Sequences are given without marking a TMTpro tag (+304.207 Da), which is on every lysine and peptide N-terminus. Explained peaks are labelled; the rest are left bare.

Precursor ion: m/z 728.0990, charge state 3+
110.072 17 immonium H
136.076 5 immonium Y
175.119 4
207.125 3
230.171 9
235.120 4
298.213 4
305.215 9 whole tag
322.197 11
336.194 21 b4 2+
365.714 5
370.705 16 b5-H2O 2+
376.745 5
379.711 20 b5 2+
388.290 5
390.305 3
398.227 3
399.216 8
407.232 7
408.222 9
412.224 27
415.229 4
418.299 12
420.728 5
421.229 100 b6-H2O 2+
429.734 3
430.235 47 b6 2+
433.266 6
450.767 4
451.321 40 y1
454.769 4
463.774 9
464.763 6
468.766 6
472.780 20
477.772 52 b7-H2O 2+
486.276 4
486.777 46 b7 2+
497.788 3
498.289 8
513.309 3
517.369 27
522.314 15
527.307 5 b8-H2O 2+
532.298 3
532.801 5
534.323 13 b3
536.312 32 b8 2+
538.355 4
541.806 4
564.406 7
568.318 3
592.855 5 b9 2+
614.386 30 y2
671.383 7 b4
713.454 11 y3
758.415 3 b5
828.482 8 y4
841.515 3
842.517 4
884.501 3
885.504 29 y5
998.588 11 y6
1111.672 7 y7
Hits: {"ATGHSTLVLIGDVYK": "99%"}
Molecular formula: C87[13C]14H166N20[15N]4O28; Theoretical neutral mass: 2181.2654 Da; Matched intensity: 66%; Bond coverage: 12 of 14; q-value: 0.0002; Organism: Mus musculus; Neutral mass: 2181.275 Da

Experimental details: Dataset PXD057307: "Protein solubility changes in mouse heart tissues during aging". Sample species: Mus musculus. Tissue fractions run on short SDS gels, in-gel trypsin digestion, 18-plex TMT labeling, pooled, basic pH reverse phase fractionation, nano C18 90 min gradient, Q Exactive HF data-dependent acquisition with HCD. Sample conditions: material: heart tissue; fraction: 31. Protein digestion was performed with trypsin. Precursors were fragmented using HCD; instrument: Q Exactive HF.